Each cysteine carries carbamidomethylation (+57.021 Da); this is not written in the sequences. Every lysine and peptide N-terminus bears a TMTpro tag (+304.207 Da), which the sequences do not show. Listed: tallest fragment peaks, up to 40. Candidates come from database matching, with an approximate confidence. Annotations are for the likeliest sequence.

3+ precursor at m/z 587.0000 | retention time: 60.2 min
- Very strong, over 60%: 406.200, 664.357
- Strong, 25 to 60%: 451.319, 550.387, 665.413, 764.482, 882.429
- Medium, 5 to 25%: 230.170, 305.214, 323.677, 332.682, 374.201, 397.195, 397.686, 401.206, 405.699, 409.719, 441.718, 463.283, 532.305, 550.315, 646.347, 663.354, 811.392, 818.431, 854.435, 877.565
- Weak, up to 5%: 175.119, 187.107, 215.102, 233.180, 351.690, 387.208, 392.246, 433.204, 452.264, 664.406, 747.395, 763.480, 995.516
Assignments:
b4+	664.357
y4+	764.482
y1+	451.319
y3+	665.413
b6+	882.429
y2+	550.387
b5+	811.392
b3+	550.315
b2+	463.283
b6-CH4SO+	818.431
b3-H2O+	532.305
cleaved tag	305.214
a6+	854.435
y5+	877.565
b4-H2O+	646.347
b5-CH4SO+	747.395
b1+	392.246
b7+	995.516
internal VD	215.102
internal VD-CO	187.107
Interpretation: SASNM(ox)AIVDVK
Certainty: almost certain, 99%
Modified residues: oxidation on M5; Explained intensity: 64%; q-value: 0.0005; Source protein: Alpha-2-macroglobulin (A2M, P01023); Protein's organism: Homo sapiens; Measured neutral mass: 1757.978 Da; Residues the ladder does not order: none

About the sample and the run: The biological material was derived from Homo sapiens. Protease for the digest: trypsin. Acquisition: HCD on Orbitrap Exploris 480.